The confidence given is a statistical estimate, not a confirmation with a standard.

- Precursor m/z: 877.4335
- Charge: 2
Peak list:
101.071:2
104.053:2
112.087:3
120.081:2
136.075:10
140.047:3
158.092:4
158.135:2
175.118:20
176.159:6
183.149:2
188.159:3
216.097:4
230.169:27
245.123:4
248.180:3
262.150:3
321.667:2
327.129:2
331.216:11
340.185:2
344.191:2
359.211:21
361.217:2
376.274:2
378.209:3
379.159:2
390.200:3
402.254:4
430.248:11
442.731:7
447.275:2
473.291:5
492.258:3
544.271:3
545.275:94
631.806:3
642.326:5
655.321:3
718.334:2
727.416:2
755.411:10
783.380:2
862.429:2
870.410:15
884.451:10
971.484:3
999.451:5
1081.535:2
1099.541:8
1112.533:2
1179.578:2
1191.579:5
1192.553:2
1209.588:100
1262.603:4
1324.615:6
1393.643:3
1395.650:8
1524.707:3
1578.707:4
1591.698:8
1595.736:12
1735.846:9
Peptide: [TMT6plex]-EADPIESQYMVSR (0.99)
Modifications: a TMT 6/10/11-plex tag on the N-terminus
Formula: C72[13C]4H121N18[15N]O26S
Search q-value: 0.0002
Protein match: Calponin-homology (CH) domain-containing protein (NEMVEDRAFT_v1g240553, A7RTE6)
Assignments: y(1) 175.12, y(2) 262.15, y(3) 361.22, y(4) 492.26, y(5) 655.32, y(6) 783.38, y(7) 870.41, y(8) 999.45, y(9) 1112.53, y(10) 1209.59, y(11) 1324.62, y(12) 1395.65, b(1) 359.21, b(2) 430.25, b(3) 545.28, b(4) 642.33, b(5) 755.41, b(6) 884.45, b(7) 971.48, b(8) 1099.54, b(9) 1262.60, b(10) 1393.64, y(1)-NH3 158.09, y(2)-NH3 245.12, y(3)-NH3 344.19, y(10)-H2O 1191.58, y(10)-NH3 1192.55, b(8)-H2O 1081.54, a(1) 331.22, a(2) 402.25, a(5) 727.42, int. SQ 216.10, int. PIE 340.19, int. SQY 379.16, int. PIESQY 718.33, immonium Q 101.07, immonium M 104.05, immonium R-NH3 112.09, immonium Y 136.08, cleaved tag 230.17

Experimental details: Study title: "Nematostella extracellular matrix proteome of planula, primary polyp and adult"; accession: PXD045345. The sample was sourced from Nematostella vectensis. Experimental condition: material: decellularized mesoglea (extracellular matrix). Proteins were digested with trypsin. These spectra were measured on Q Exactive.